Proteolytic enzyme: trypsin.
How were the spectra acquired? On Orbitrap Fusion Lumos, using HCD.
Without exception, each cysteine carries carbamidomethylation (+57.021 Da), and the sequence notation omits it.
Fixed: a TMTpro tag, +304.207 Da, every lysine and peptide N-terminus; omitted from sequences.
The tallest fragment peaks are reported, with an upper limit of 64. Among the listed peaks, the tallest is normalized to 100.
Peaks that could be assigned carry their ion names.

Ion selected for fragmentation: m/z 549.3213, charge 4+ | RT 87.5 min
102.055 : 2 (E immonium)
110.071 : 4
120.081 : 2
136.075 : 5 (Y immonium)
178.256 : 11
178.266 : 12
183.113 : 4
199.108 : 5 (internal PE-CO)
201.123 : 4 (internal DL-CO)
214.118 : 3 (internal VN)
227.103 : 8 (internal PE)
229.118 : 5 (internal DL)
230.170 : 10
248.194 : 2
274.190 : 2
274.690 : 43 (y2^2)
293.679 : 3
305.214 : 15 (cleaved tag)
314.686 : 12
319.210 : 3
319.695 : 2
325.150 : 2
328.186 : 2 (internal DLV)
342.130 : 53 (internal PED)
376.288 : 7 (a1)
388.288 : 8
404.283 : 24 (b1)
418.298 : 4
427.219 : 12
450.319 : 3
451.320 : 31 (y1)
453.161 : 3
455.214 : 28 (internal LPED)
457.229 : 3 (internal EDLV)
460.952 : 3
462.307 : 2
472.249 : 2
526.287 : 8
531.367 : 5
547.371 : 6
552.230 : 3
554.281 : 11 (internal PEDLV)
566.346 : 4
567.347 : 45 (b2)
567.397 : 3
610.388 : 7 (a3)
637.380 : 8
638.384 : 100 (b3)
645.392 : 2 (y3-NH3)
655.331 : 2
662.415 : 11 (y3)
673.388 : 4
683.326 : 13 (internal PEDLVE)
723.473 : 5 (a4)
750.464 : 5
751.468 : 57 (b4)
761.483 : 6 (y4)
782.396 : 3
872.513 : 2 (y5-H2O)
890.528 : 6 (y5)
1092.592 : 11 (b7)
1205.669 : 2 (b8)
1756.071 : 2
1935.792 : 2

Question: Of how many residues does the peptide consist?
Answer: Peptide length = 14 residues.

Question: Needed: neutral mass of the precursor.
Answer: Applying (m/z − 1.00728) × 4 yields 2193.256 Da.

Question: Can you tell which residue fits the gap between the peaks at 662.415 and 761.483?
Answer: A residue mass of 99.068, that of valine (V), matches the observed gap of 99.068.

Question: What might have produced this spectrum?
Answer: VYALPEDLVEVNPK, 99%

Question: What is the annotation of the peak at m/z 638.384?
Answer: m/z 638.384 = b3; the first 3 residues (VYA), charge 1+.